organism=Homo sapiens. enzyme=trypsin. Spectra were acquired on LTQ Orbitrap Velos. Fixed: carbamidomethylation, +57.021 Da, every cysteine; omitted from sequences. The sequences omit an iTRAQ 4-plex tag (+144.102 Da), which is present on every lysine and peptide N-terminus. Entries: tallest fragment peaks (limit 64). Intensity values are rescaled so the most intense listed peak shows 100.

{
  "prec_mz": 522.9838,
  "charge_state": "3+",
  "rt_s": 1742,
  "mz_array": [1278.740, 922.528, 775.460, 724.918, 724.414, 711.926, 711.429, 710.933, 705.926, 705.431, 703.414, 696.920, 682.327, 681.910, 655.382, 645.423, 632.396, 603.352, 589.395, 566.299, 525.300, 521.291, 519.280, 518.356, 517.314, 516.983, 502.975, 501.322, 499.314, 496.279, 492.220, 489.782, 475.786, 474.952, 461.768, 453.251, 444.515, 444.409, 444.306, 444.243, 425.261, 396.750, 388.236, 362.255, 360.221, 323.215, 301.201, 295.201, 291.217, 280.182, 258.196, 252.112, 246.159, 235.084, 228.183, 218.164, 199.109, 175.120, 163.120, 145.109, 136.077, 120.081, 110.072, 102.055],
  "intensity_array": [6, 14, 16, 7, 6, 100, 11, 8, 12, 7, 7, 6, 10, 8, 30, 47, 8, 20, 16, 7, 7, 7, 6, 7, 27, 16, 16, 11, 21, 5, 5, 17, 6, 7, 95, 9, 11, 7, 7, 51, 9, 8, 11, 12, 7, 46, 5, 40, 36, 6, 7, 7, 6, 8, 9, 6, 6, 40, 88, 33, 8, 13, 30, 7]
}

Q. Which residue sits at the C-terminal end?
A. It is arginine (R).

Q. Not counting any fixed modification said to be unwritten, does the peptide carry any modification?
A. Nope.

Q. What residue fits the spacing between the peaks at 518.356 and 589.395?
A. Between the peaks lies a gap of 71.039, matching alanine (A), for which the residue mass is 71.037.

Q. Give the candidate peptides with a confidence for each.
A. IKDFGEAAKR
Reliability: 99%

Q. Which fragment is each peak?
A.
imm E: 102.055
imm F: 120.081
whole tag: 145.109
y1: 175.120
b1: 258.196
y4^2: 295.201
b3^2: 323.215
y6^2: 388.236
b4^2: 396.750
b5^2: 425.261
y7-17^2: 453.251
y7^2: 461.768
b6^2: 489.782
parent-18^3: 516.983
parent-17^3: 517.314
y3: 518.356
y8^2: 519.280
b7^2: 525.300
y4: 589.395
b3: 645.423
y9^2: 655.382
b9^2: 696.920
y6: 775.460
y7: 922.528

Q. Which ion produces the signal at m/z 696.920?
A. m/z 696.920 is b9^2: the first 9 residues (IKDFGEAAK), charge 2+.

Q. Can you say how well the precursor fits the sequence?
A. Theoretical m/z 522.9824; mass error +2.6 ppm.

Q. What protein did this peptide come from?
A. Serine/threonine-protein phosphatase 1 regulatory subunit 10 (PPP1R10, Q96QC0), residues 426 to 435.

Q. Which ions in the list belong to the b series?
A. b1, b3, b4, b5, b6, b7 and b9.